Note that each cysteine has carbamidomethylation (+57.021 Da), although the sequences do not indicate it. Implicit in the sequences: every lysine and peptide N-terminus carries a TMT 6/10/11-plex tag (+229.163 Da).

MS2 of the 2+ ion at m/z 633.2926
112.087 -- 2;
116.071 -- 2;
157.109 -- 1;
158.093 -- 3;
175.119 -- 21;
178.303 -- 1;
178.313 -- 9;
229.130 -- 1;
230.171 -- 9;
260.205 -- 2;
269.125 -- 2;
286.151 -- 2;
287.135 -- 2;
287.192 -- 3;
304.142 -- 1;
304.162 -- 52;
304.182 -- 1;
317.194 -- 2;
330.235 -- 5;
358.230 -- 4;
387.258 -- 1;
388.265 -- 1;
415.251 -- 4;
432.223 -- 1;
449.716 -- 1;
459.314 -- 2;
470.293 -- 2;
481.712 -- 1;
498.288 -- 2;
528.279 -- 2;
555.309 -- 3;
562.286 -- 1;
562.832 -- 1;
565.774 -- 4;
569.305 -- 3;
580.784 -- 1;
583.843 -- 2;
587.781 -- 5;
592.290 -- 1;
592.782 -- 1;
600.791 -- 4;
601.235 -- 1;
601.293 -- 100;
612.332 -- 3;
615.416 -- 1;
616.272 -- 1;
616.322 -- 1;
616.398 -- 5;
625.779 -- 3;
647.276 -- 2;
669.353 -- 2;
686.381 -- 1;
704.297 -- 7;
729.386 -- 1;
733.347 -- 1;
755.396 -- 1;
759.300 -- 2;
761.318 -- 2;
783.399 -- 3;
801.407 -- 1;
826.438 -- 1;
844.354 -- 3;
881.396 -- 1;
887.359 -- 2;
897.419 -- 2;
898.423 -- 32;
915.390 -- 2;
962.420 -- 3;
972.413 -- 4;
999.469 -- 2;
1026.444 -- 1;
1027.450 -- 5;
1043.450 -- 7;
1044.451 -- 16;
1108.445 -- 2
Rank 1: GAGM(+15.99)GGGNDER, 0.99
Chemical formula: C45[13C]4H81N16[15N]O20S; Mass error: +3.0 ppm; Cleavages seen: 8 of 10; Observed mass: 1264.571 Da; Order not fixed by the main ion series: N8-D9
Peak annotations: {"y1 +R": 175.119, "y2 +E": 304.162, "y6": 647.276, "y7 +G": 704.297, "b1 +G": 287.192, "b2 +A": 358.230, "b3 +G": 415.251, "b4 +M(+15.99)": 562.286, "b7 +GGG": 733.347, "b9 +ND": 962.420, "y1-H2O": 157.109, "y1-NH3": 158.093, "y2-H2O": 286.151, "y2-NH3": 287.135, "y9-CH4SO": 844.354, "y10-CH4SO": 915.390, "b4-CH4SO": 498.288, "b5-CH4SO": 555.309, "b5-H2O": 601.293, "b6-CH4SO": 612.332, "b7-CH4SO": 669.353, "b8-CH4SO": 783.399, "b9-CH4SO": 898.423, "a2": 330.235, "a3": 387.258, "R-NH3 immonium": 112.087, "tag ion": 230.171}

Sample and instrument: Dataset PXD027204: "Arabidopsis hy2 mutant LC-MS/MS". Taxonomy: Arabidopsis thaliana. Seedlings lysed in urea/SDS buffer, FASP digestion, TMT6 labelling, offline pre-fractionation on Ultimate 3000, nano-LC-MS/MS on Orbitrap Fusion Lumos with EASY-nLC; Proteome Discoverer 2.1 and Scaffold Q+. Recorded for this sample: strain: Col-4; material: seedlings; genotype: wild type; medium: half-strength Murashige and Skoog, 1% sucrose, agar; fraction: 5. The sample was digested using trypsin. The measurements used Orbitrap Fusion Lumos as the mass spectrometer and HCD for fragmentation.